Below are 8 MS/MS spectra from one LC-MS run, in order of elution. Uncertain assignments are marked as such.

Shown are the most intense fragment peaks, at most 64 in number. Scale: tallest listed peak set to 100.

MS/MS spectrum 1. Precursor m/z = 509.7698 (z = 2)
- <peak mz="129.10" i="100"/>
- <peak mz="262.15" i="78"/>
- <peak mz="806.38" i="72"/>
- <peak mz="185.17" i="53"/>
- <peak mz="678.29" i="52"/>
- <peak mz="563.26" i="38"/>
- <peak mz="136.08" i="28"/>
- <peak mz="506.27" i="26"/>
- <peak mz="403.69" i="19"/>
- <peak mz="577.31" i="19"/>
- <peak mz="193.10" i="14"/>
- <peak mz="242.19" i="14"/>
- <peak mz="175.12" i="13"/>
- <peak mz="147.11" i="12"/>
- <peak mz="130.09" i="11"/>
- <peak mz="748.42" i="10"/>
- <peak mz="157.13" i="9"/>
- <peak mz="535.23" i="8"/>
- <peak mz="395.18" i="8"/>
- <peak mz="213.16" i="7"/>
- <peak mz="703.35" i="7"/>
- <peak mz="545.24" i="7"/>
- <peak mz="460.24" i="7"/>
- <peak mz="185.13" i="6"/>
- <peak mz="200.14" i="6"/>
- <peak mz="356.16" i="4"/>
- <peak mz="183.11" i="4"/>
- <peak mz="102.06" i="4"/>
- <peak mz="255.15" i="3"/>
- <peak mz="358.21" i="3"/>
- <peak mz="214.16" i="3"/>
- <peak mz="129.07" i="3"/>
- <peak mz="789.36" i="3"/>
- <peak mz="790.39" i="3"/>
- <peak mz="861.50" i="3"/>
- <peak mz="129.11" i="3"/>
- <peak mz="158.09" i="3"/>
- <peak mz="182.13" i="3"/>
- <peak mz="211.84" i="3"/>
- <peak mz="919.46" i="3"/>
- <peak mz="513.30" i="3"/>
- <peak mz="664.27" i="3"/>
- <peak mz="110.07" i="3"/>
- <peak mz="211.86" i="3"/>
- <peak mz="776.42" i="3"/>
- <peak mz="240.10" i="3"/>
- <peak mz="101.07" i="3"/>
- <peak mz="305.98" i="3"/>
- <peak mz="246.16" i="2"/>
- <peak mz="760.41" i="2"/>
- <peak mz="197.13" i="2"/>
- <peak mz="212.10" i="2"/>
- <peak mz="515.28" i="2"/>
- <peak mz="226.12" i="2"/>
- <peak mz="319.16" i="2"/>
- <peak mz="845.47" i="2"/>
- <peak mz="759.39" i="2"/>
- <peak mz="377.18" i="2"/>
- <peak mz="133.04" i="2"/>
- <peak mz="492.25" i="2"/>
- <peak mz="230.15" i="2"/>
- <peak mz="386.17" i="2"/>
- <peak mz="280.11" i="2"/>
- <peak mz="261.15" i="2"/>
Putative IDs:
  VIKDWDSR | 99%
Molecular formula: C45H71N13O14 | Source protein: Small ribosomal subunit protein uS3 (rpsC, Q18CG5) | Position in protein: 14-21 | Neutral mass: 1017.525 Da | Specificity: one end was not made by the enzyme
Fragment ions: y2+ = 262.15, y6+ = 806.38, a2+ = 185.17, y5+ = 678.29, y4+ = 563.26, y6++ = 403.69, internal-IK = 242.19, y1+ = 175.12, y6-NH3++ = 395.18, b2+ = 213.16, internal-KDWD = 545.24, y7++ = 460.24, imm(R) = 129.11, y1-NH3+ = 158.09, y7+ = 919.46, y3+ = 377.18

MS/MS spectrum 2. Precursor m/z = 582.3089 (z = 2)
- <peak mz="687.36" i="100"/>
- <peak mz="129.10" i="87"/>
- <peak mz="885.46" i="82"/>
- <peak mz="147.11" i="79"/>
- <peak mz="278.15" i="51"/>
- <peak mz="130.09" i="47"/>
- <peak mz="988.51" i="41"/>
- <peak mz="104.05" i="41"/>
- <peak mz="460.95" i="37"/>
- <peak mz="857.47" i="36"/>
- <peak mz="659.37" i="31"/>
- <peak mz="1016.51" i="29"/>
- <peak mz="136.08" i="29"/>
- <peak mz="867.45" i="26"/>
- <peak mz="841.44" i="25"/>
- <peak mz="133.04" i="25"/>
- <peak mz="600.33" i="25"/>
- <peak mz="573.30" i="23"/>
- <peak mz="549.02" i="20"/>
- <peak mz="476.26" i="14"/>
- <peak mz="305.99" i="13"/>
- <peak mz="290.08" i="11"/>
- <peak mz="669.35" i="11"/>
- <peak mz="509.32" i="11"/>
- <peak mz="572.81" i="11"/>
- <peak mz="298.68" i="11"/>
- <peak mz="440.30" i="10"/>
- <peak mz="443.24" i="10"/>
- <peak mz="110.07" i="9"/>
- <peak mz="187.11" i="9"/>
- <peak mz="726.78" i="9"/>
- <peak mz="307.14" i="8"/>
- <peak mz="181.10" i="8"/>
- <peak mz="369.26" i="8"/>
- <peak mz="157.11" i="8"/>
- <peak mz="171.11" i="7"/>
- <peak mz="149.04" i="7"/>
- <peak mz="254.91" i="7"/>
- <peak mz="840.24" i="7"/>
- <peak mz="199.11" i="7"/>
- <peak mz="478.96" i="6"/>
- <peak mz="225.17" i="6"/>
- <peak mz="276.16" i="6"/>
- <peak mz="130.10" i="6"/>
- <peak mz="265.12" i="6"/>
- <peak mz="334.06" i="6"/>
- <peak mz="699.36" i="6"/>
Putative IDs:
  RIVAC(+57.02)SPTMK at M+1 | 99%
Molecular formula: C48H87N15O14S2 | Source protein: Histidinol dehydrogenase (hisD, Q186D5) | Position in protein: 145-154 | Neutral mass: 1162.603 Da (M+1 peak)
Fragment ions: b6+ = 687.36, y1-H2O+ = 129.10, b8+ = 885.46, y1+ = 147.11, y2+ = 278.15, y1-NH3+ = 130.09, y9-H2O+ = 988.51, imm(M) = 104.05, a8+ = 857.47, a6+ = 659.37, b9+ = 1016.51, b8-H2O+ = 867.45, imm(C(cam)) = 133.04, b5+ = 600.33, precursor-NH3++ = 573.30, y4+ = 476.26, b6-H2O+ = 669.35, precursor-H2O++ = 572.81, b4+ = 440.30, b8++ = 443.24, internal-PT-H2O = 181.10, b3+ = 369.26, internal-VA = 171.11, internal-PT = 199.11

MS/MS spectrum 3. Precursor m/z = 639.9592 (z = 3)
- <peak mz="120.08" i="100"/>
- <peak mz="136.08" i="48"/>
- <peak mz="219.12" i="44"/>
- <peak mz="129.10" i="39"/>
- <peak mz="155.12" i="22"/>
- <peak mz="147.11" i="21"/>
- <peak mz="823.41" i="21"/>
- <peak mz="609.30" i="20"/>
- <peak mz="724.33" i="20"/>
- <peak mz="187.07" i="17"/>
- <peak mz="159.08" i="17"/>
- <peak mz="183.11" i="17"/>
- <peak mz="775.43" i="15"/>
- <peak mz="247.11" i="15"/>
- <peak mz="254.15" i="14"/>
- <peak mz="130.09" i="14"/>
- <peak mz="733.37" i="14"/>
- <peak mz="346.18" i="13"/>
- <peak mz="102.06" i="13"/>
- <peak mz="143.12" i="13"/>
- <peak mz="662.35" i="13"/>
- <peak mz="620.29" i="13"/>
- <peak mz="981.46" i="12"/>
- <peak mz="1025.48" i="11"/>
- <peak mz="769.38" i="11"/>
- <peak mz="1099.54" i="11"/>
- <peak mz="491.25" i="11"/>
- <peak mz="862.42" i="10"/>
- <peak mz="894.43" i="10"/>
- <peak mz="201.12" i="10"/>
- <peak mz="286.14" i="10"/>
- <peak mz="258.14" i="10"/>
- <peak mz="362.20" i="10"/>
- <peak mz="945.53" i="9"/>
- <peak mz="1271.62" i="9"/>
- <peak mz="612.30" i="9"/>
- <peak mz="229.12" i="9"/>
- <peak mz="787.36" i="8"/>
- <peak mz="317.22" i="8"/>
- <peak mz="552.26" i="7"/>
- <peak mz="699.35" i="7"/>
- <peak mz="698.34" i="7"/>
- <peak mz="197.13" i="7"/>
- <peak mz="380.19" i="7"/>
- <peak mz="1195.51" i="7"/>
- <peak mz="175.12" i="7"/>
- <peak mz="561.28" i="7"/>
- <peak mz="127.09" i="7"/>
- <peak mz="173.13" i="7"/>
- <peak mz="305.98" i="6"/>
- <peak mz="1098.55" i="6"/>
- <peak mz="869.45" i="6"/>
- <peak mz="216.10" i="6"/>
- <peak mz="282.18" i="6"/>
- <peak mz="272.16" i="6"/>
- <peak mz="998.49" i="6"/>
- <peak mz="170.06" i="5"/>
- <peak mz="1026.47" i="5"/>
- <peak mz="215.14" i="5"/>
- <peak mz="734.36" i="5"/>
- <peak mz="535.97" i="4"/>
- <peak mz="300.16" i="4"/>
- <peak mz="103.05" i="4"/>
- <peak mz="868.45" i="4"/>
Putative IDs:
  DALYMKEDFNEEDGIK at M+1 | 85%
  something else | 15%
Molecular formula: C83H125N19O31S | Source protein: ABC-type transport system, ATP-binding protein (CD630_20680, Q188D7) | Position in protein: 100-115 | Neutral mass: 1916.856 Da (M+1 peak)
Fragment ions: imm(F) = 120.08, imm(Y) = 136.08, y1-H2O+ = 129.10, y1+ = 147.11, b2+ = 187.07, a2+ = 159.08, y1-NH3+ = 130.09, imm(E) = 102.06, internal-DGI = 286.14, y3+ = 317.22, y10+ = 1195.51, y5+ = 561.28, a3+ = 272.16, b3+ = 300.16

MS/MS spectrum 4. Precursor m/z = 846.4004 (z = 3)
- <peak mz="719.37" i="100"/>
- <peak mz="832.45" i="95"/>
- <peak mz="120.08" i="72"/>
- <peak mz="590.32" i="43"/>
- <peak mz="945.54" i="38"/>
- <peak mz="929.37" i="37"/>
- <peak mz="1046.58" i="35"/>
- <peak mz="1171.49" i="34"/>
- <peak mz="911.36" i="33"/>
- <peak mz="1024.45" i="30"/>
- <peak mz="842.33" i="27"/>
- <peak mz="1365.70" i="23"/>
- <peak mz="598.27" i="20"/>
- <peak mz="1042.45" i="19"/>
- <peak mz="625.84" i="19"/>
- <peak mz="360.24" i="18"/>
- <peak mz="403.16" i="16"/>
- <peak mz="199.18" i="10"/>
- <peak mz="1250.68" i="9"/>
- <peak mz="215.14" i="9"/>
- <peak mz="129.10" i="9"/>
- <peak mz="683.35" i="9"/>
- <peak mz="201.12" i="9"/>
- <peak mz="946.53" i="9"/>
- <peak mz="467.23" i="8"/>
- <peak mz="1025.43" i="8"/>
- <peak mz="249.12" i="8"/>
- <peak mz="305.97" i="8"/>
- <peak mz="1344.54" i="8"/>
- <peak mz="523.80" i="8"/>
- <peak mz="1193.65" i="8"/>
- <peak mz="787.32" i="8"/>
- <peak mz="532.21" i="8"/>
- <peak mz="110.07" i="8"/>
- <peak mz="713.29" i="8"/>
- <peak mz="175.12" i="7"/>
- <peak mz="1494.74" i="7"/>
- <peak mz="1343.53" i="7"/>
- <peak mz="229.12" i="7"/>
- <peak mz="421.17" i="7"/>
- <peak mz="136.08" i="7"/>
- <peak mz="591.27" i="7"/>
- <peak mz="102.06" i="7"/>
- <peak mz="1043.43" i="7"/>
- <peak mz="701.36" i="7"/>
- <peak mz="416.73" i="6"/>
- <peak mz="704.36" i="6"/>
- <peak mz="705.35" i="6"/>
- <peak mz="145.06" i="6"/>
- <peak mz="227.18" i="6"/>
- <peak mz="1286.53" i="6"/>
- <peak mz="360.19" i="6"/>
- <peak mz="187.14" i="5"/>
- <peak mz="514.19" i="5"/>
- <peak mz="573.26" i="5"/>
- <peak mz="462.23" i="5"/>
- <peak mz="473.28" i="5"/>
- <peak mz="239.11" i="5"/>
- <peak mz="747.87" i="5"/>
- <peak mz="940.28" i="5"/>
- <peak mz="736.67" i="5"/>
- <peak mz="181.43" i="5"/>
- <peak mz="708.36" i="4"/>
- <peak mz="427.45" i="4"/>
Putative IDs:
  VETHMDESIEN(+0.98)GFTLIETEGRK at M+1 | 90%
Molecular formula: C107H170N28O41S | Source protein: endopeptidase La (CD630_05640, Q189A7) | Position in protein: 506-527 | Neutral mass: 2536.179 Da (M+1 peak)
Fragment ions: y6+ = 719.37, y7+ = 832.45, imm(F) = 120.08, y5+ = 590.32, y8+ = 945.54, b8+ = 929.37, y9+ = 1046.58, b10+ = 1171.49, b8-H2O+ = 911.36, b7+ = 842.33, y12+ = 1365.70, b5+ = 598.27, b9+ = 1042.45, y11++ = 625.84, y3+ = 360.24, internal-LI-CO = 199.18, y11+ = 1250.68, internal-TL = 215.14, y1-H2O+ = 129.10, y12++ = 683.35, a2+ = 201.12, b4+ = 467.23, internal-FT = 249.12, b12+ 13C = 1344.54, y9++ = 523.80, y10+ = 1193.65, b14-H2O++ = 787.32, imm(H) = 110.07, b6+ = 713.29, y13+ = 1494.74, b12+ = 1343.53, b2+ = 229.12, internal-N(+0.98)GFT = 421.17, imm(E) = 102.06, y6-H2O+ = 701.36, y7++ = 416.73, internal-LI = 227.18, b11+ = 1286.53, y6++ = 360.19, internal-TL-CO = 187.14, internal-TH = 239.11, y13++ = 747.87

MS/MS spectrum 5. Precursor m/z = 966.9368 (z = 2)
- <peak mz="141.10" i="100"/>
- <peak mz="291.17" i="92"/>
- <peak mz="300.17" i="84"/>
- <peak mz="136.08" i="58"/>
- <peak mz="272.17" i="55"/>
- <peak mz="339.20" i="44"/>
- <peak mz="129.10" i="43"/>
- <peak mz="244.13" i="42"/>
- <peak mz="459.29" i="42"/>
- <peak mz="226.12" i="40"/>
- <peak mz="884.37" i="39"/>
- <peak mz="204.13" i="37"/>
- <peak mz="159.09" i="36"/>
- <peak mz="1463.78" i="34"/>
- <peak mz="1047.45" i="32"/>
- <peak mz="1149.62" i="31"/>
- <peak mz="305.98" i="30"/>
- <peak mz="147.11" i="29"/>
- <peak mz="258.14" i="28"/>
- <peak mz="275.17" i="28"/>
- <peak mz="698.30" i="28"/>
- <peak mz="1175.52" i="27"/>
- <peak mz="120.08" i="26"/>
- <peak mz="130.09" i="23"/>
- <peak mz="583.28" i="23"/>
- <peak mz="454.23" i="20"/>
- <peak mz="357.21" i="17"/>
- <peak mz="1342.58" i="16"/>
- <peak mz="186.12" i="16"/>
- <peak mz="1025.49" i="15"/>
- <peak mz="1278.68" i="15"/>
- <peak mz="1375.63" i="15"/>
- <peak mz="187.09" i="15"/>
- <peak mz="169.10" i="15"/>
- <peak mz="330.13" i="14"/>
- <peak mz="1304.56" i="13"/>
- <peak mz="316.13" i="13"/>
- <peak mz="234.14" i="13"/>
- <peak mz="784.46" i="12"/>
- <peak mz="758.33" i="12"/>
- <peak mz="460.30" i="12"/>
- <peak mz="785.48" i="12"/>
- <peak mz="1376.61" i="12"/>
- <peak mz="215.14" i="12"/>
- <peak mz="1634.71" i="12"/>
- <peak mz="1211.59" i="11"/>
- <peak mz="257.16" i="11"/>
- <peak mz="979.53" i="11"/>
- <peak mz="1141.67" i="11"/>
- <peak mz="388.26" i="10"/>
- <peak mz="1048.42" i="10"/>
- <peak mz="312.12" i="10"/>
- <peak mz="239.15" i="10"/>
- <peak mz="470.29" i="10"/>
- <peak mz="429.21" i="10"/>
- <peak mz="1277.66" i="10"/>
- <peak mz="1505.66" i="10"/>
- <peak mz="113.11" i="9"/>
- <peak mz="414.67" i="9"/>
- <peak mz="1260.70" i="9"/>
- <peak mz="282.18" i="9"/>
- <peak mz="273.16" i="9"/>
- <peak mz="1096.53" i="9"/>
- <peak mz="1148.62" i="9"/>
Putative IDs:
  LWEEAEKYWDEYSK(+57.02) | 45%
  something else | 55%
Neutral mass: 1931.859 Da
Fragment ions: y2+ = 291.17, b2+ = 300.17, imm(Y) = 136.08, a2+ = 272.17, y6+ = 884.37, y1+ = 204.13, imm(W) = 159.09, y7+ = 1047.45, y5+ = 698.30, y8+ = 1175.52, y4+ = 583.28, y3+ = 454.23, y1-H2O+ = 186.12, y10+ = 1375.63, internal-EEA = 330.13, y9+ = 1304.56, b6+ = 758.33, internal-EEA-H2O = 312.12, b3+ = 429.21, y2-H2O+ = 273.16

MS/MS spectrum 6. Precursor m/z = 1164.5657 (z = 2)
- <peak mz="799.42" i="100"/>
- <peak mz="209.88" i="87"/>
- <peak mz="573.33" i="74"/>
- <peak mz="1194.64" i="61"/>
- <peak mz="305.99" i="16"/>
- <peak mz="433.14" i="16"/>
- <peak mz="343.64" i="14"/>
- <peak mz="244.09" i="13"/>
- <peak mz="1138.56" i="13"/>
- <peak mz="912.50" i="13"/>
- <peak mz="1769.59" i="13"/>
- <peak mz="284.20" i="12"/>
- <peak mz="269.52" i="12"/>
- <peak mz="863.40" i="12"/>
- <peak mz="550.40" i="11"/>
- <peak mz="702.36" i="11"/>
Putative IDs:
  MDGEVVM(+15.99)IQNPANLPEPSEIK at M+1 | 85%
  something else | 15%
Molecular formula: C99H163N25O35S2 | Source protein: Elongation factor 4 (lepA, Q182F4) | Position in protein: 381-401 | Neutral mass: 2327.117 Da (M+1 peak)
Fragment ions: y7+ = 799.42, y5+ = 573.33, y11+ = 1194.64, b4+ = 433.14, y8+ = 912.50, y6+ = 702.36

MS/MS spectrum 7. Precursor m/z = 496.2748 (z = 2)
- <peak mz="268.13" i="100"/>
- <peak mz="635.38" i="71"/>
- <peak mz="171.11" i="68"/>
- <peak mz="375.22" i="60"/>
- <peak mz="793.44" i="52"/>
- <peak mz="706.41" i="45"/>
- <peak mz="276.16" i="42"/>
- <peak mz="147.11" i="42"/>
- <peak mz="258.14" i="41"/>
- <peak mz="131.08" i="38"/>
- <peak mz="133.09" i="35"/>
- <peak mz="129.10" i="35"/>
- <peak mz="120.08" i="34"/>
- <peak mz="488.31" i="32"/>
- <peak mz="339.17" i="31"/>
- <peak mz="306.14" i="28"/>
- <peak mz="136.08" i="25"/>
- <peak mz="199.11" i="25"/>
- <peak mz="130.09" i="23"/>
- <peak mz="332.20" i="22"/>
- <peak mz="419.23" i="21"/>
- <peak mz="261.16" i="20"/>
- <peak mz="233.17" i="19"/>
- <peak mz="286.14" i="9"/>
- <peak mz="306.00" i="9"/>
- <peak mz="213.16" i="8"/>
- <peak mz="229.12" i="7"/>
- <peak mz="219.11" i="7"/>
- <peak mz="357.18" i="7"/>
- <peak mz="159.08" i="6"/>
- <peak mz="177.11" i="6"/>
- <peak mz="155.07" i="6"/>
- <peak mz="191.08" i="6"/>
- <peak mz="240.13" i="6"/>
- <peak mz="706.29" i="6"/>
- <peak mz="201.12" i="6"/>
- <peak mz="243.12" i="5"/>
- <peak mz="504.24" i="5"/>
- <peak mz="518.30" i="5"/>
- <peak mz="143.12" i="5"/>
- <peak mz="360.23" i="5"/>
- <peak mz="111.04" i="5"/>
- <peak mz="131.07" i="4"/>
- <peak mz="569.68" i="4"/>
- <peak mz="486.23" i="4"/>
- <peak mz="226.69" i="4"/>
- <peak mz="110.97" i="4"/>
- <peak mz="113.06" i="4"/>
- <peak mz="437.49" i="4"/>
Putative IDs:
  (+27.99)-GISAFIVEK | 90%
Molecular formula: C46H74N10O14 | Source protein: Butyryl-CoA dehydrogenase (bcd2, Q18AQ1) | Position in protein: 179-187 | Neutral mass: 990.535 Da
Fragment ions: b3-H2O+ = 268.13, y5+ = 635.38, a2+ = 171.11, y3+ = 375.22, y7+ = 793.44, y6+ = 706.41, y2+ = 276.16, y1+ = 147.11, a3+ = 258.14, internal-SA-CO = 131.08, y1-H2O+ = 129.10, imm(F) = 120.08, y4+ = 488.31, b4-H2O+ = 339.17, internal-SAF = 306.14, b2+ = 199.11, y1-NH3+ = 130.09, internal-AFI = 332.20, internal-ISAF = 419.23, internal-FI = 261.16, internal-FI-CO = 233.17, b3+ = 286.14, internal-IV = 213.16, internal-VE = 229.12, internal-AF = 219.11, b4+ = 357.18, internal-SA = 159.08, internal-IS = 201.12, b5+ = 504.24, internal-FIV = 360.23, b5-H2O+ = 486.23

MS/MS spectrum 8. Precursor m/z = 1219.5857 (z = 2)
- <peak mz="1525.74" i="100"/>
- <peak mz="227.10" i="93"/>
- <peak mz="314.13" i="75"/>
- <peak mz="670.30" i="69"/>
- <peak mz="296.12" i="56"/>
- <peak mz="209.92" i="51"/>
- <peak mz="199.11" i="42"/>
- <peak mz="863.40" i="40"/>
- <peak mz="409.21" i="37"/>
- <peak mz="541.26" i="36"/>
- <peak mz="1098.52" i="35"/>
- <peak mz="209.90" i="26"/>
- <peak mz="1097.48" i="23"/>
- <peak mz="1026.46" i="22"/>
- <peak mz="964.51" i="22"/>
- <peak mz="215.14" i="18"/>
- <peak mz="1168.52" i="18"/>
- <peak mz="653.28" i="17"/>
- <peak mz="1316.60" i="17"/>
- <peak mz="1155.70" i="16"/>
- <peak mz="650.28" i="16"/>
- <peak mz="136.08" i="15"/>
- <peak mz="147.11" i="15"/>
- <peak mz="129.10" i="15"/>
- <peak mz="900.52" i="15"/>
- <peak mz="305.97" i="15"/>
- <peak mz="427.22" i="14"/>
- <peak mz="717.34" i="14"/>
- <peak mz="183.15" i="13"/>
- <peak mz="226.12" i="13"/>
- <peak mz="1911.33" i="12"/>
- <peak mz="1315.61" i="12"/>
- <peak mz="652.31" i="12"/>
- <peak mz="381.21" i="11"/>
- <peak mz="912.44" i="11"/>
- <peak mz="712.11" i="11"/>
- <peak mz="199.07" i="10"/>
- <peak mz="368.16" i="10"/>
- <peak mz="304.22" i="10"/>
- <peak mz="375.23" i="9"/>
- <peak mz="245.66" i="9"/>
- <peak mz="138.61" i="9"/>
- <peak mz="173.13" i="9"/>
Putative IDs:
  EIPESINEPIFAAYNVC(+57.02)DIDK at M+1 | 85%
  something else | 15%
Molecular formula: C108H165N25O37S | Source protein: Iron hydrogenase (hydA, Q180F8) | Position in protein: 75-95 | Neutral mass: 2437.157 Da (M+1 peak)
Fragment ions: y13+ = 1525.74, internal-PES = 314.13, internal-PES-H2O = 296.12, y7+ = 863.40, internal-PESIN = 541.26, y9+ = 1097.48, y8+ = 1026.46, a2+ = 215.14, y10+ = 1168.52, y5+ = 650.28, imm(Y) = 136.08, y1+ = 147.11, y1-H2O+ = 129.10, internal-IPES = 427.22, y11+ = 1315.61, b8+ = 912.44, y3+ = 375.23

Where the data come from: The sample was obtained from Clostridioides difficile 630. The sample: strain: 630; material: spores; extract: total spore proteins, urea 8 M. For digestion, trypsin was used. The instrument in this experiment was Q Exactive HF; ions were fragmented by HCD.